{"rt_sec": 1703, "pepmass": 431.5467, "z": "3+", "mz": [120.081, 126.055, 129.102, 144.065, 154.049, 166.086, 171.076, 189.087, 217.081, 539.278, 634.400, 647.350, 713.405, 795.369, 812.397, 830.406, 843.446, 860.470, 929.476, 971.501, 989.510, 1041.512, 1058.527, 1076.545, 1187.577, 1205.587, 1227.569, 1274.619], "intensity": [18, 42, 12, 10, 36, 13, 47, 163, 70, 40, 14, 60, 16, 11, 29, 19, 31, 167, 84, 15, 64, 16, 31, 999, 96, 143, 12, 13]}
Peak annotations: 166.086 (y1 +F), 647.350 (y5), 860.470 (y7 +GR), 989.510 (y8 +E), 1076.545 (y9 +S), 1205.587 (y10 +E), 217.081 (b2 +SE), 843.446 (y7-17), 971.501 (y8-18), 1058.527 (y9-18), 1187.577 (y10-18), 189.087 (a2), 120.081 (imm. F)
Putative IDs:
* SESEGRPERVF [0.99]
Mods: none | Share of listed intensity explained: 82% | Bonds covered: 6 of 10 | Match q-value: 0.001 | Protein match: Rho guanine nucleotide exchange factor TIAM1 (TIAM1, Q13009) | Taxon: Homo sapiens

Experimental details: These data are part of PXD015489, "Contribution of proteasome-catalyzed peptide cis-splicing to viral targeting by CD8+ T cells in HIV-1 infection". Source organism: Homo sapiens. Sample conditions: strain: C8166; material: T cell line cells; treatment: HIV-1 IIIB infection; extract: HLA class I-bound peptides (W6/32 immunoprecipitation). Peptides analyzed as is, no protease digest. What were the spectra measured on? Orbitrap Fusion Lumos.